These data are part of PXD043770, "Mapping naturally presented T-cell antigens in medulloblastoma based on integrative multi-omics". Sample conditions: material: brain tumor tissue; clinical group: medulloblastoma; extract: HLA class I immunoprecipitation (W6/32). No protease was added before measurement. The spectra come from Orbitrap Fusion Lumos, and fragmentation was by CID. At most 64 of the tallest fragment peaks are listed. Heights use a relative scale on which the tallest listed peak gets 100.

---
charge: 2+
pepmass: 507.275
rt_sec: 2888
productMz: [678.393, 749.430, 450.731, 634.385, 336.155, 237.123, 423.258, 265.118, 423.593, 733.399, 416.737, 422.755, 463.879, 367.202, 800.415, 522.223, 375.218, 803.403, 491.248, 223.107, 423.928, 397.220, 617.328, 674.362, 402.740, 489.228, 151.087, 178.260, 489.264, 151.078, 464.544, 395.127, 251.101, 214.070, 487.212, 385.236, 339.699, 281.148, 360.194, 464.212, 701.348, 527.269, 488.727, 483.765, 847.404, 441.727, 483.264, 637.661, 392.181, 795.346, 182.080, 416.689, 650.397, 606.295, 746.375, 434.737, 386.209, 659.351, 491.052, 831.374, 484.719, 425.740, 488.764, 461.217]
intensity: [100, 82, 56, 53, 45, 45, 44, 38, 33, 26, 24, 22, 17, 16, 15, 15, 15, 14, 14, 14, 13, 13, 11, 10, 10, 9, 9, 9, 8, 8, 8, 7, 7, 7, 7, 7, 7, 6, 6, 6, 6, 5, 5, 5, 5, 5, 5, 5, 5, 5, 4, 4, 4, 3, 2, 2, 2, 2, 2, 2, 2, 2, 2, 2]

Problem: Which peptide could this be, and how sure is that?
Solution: LPGSIQHVY
Chance of being right: 95%

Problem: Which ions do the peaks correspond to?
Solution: 182.080 y1; 281.148 y2; 367.202 b7++; 416.737 b8++; 441.727 y8-H2O++; 450.731 y8++; 659.351 y5; 733.399 b7; 746.375 y6; 803.403 y7

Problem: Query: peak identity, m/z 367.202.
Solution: It is b7++ at m/z 367.202: the first 7 residues (LPGSIQH), charge 2+.

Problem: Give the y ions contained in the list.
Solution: y1, y2, y5, y6, y7 and y8.

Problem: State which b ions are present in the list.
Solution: b7 and b8.

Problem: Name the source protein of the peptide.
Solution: TBC1 domain family member 22A (TBC1D22A, Q8WUA7), residues 18 to 26.